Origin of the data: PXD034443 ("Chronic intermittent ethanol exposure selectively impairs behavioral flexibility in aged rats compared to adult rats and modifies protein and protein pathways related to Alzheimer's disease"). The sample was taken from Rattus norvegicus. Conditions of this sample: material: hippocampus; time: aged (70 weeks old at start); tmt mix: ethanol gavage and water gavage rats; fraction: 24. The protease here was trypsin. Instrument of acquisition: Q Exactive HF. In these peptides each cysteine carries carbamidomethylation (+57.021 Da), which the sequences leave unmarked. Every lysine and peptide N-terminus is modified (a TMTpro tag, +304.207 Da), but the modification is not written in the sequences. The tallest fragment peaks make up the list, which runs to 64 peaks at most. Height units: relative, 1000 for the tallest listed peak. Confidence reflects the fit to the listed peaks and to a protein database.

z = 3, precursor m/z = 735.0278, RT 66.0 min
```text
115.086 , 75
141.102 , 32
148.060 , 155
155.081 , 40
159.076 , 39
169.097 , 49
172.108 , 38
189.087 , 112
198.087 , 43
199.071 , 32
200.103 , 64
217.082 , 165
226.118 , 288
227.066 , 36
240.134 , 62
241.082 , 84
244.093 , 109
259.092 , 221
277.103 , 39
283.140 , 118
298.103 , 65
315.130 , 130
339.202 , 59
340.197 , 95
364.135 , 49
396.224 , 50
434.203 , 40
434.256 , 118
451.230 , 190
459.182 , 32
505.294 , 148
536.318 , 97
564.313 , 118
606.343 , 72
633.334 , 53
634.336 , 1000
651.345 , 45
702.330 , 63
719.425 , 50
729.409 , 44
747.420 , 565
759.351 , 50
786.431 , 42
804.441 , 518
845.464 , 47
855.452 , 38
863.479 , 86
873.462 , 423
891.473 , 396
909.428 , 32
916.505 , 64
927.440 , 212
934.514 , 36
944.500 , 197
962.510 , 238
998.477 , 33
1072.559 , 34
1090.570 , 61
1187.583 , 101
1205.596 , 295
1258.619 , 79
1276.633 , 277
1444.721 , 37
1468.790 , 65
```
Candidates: {"EAELGSAQDAPAGPQLSEE": "99%"}
Mods: only the fixed ones | Calculated monoisotopic mass: 2202.0613 Da | Error: +0.1 ppm | Matched intensity: 89% | Bonds covered: 15 of 18 | Source protein: Ankyrin repeat and MYND domain containing 2 (Ankmy2, A0ABK0LW01) | Species: Rattus norvegicus | Observed mass: 2202.062 Da | Order not fixed by the main ion series: P11-A12, P14-L16
Annotated peaks:
y1 +E: 148.06
y2 +E: 277.10
y3 +S: 364.14
y6 +PQL: 702.33
y7 +G: 759.35
y9 +PA: 927.44
y10 +A: 998.48
b1 +E: 434.26
b2 +A: 505.29
b3 +E: 634.34
b4 +L: 747.42
b5 +G: 804.44
b6 +S: 891.47
b7 +A: 962.51
b8 +Q: 1090.57
b9 +D: 1205.60
b10 +A: 1276.63
b12 +PA: 1444.72
y2-H2O: 259.09
y9-H2O: 909.43
b4-H2O: 729.41
b5-H2O: 786.43
b6-H2O: 873.46
b7-H2O: 944.50
b8-H2O: 1072.56
b9-H2O: 1187.58
b10-H2O: 1258.62
a3: 606.34
a4: 719.43
a6: 863.48
a7: 934.51
int. AP-CO: 141.10
int. GP: 155.08
int. SA: 159.08
int. AP: 169.10
int. AQ-CO: 172.11
int. SE-CO: 189.09
int. SE-H2O: 199.07
int. AQ: 200.10
int. SE: 217.08
int. PQ: 226.12
int. APA: 240.13
int. QD: 244.09
int. GPQ: 283.14
int. AQD: 315.13
int. PQL: 339.20
int. GPQL: 396.22
int. PAGPQ: 451.23
int. PAGPQL: 564.31